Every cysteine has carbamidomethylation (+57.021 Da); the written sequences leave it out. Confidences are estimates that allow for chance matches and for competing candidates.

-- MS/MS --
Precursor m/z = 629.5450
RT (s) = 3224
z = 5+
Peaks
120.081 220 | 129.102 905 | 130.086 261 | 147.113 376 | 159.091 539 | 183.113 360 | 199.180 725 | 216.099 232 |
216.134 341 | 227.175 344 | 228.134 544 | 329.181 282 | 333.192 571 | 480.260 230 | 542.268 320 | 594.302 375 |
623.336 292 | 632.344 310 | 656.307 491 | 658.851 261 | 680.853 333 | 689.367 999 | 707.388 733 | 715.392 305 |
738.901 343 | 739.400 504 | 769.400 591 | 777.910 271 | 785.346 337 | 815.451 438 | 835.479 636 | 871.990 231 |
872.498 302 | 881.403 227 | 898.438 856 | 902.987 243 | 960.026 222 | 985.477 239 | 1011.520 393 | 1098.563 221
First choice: INVRNGDEISKLSQLVNSNNLKLNFWK, 0.99
Backbone bonds with an ion: 15 of 26
Taxon: Homo sapiens
Order not shown by the fragments: I1-N2, V3-D7, S10-L12, S13-Q14, S18-L21
Fragment matches: y11 2+ (689.37), y1-H2O (129.10), b8 (898.44), y5 (707.39), y6 (835.48), b7 (769.40), y2 (333.19), b2 (228.13), imm. W (159.09), y12 2+ M+1 (739.40), b9 (1011.52), y1 (147.11), y4 (594.30), y12 2+ (738.90), internal SK (216.13), y11-NH3 2+ (680.85), y10 2+ (632.34), y10-H2O 2+ (623.34), internal LSQ (329.18), b14 2+ (777.91), y1-NH3 (130.09), y15 2+ (902.99), internal SQ (216.10), y3 (480.26), b8-NH3 (881.40), imm. F (120.08)

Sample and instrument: The origin of the sample is Homo sapiens. Proteins were digested with trypsin. The peptide ions were fragmented by HCD.